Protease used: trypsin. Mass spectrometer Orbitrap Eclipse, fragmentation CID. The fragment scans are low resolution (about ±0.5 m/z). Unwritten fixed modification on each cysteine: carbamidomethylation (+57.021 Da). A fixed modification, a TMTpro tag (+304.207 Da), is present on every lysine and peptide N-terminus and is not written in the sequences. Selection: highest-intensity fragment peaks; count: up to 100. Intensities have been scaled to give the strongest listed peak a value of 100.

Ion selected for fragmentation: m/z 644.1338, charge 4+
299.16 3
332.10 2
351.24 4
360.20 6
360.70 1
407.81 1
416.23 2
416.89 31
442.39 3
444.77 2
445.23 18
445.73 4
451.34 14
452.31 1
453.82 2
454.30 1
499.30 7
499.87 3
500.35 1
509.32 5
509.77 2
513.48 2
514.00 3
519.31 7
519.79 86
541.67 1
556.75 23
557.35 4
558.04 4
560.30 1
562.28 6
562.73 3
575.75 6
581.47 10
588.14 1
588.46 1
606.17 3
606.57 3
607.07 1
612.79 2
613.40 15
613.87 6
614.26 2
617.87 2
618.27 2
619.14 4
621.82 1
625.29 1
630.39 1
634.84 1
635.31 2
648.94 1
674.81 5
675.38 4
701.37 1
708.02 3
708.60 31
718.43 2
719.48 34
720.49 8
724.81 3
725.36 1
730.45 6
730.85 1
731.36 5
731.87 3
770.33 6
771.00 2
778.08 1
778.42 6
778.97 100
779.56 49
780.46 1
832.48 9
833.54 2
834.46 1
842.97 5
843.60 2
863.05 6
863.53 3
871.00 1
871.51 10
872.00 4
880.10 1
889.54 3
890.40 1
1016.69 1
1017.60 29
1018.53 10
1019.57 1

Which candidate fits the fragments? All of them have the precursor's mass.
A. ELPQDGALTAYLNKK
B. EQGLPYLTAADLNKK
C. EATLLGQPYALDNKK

Candidate C. Matched b and y ion counts: 6 for A, 8 for B and 19 for C.

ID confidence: secure, 99%
Assigned peaks:
416.89 → b_5++
445.23 → b_6++
451.34 → y_1+
452.31 → y_1+ iso1
519.79 → y_8+++
581.47 → y_10+++
613.40 → y_5++ or y_11-H2O+++
719.48 → b_4+
720.49 → b_4+ iso1
730.45 → y_7++
778.97 → y_8++
832.48 → b_5+
833.54 → b_5+ iso1
842.97 → y_9++
871.51 → y_10++ or b_6-H2O+
889.54 → b_6+
890.40 → b_6+ iso1
1017.60 → b_7+
1018.53 → b_7+ iso1